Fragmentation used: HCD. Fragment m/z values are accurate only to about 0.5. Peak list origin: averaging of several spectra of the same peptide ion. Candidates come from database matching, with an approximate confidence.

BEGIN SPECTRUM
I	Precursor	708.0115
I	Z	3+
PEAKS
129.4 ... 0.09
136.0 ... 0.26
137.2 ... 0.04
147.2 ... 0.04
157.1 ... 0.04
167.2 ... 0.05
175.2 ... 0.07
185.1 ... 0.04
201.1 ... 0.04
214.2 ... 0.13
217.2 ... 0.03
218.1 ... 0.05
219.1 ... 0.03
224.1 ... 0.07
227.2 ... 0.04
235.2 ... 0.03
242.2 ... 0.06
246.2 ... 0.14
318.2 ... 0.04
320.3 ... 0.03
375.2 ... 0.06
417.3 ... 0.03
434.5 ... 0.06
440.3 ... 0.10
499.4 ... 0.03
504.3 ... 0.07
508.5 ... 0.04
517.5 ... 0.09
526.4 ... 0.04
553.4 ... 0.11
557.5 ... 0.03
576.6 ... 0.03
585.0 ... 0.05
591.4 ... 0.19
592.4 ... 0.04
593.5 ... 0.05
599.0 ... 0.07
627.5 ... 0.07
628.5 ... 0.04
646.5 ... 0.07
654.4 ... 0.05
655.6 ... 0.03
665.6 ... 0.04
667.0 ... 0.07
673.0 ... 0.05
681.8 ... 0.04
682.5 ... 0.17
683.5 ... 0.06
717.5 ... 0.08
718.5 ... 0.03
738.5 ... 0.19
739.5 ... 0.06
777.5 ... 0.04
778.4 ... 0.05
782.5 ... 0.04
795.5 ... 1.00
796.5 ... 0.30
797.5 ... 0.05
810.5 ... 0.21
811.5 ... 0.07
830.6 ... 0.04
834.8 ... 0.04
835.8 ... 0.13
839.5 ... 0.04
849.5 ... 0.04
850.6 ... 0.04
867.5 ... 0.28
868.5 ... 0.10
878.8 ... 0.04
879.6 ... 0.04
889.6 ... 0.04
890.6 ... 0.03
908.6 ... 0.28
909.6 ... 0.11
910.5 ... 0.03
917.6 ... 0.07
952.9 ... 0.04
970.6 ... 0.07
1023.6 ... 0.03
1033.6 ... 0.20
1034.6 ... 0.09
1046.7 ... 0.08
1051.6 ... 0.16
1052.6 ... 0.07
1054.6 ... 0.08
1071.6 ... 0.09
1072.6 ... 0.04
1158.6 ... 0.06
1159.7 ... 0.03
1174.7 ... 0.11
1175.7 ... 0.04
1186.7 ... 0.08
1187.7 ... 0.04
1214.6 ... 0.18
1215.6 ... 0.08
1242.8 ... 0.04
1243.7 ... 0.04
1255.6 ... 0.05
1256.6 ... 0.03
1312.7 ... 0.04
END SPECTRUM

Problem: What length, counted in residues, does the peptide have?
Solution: 19 residues in total.

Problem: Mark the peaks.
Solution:
ion	m/z
y1 +R	175.2
y2 +A	246.2
y3 +E	375.2
y4 +E	504.3
y5 +S	591.4
y6 +F	738.5
y7 +G	795.5
y8 +L	908.6
y9 +Y	1071.6
y10 +S	1158.6
y11 +P	1255.6
y12 +G	1312.7
b2 +RG	214.2
b4 +PE	440.3
b5 +L	553.4
b6 +E	682.5
b7 +Q	810.5
b8 +G	867.5
b10 +PS	1051.6
b10++	526.4
b11 +Y	1214.6
y7-H2O	777.5
y7-NH3	778.4
b8-H2O	849.5
b10-H2O	1033.6
b10-H2O++	517.5
Y immonium	136.0
y5 isotope	592.4
b6 isotope	683.5
y6 isotope	739.5
y7 isotope	796.5
b7 isotope	811.5
b8 isotope	868.5
y8 isotope	909.6
b10-H2O isotope	1034.6
b10 isotope	1052.6
y9 isotope	1072.6
y10 isotope	1159.7
b11 isotope	1215.6
y11 isotope	1256.6

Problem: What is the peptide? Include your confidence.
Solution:
* RGPELEQGPSYLGFSEEAR [0.99]

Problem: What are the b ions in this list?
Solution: b2, b4, b5, b6, b7, b8, b10 and b11.

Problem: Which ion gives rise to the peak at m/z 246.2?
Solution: Assignment for m/z 246.2: y2, i.e. the last 2 residues (AR), charge 1+.

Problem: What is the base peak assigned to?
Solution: The ion y7 gives the peak at m/z 795.5; it corresponds to the last 7 residues (GFSEEAR), charge 1+.